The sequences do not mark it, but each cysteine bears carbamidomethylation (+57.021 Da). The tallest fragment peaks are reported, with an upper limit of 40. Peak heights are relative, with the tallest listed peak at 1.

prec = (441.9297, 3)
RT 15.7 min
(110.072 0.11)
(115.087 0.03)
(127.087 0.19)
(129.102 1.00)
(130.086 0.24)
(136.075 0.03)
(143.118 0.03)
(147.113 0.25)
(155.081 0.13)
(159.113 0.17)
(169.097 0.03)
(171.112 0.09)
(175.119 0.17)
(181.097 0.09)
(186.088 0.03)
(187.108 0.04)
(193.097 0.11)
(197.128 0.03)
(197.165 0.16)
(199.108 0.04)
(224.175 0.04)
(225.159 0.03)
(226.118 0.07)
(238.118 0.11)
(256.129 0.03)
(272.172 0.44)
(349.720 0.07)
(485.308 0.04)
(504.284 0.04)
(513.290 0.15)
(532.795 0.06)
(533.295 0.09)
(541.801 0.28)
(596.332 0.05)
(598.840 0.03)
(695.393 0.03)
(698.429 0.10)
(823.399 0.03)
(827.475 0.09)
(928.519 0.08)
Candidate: KLGPTEGRPQLK
Match probability: 0.99
Runners-up: none in contention
Precursor mass error: +0.2 ppm; Cleavages seen: 8 of 11; Residues the ladder does not order: K1-L2, G7-R8, P9-Q10
Annotated peaks:
147.113 y1
485.308 y4
698.429 y6
349.720 y6^2
827.475 y7
928.519 y8
513.290 y9^2
541.801 y10^2
532.795 b10^2
129.102 y1-H2O
130.086 y1-NH3
504.284 y9-H2O^2
224.175 b2-H2O
225.159 b2-NH3
238.118 internal-GPT-H2O
256.129 internal-GPT

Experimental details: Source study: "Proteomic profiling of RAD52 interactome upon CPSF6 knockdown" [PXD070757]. The sample material stems from Homo sapiens. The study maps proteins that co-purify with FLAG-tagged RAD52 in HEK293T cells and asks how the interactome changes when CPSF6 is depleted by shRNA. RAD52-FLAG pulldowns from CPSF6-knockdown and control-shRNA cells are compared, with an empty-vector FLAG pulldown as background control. Experimental condition: strain: HEK293T; material: cells; genotype: control shRNA; treatment: RAD52-FLAG bait; extract: anti-FLAG immunoprecipitation. Enzyme used for proteolysis: trypsin. Note that the data were acquired on Q Exactive with HCD fragmentation.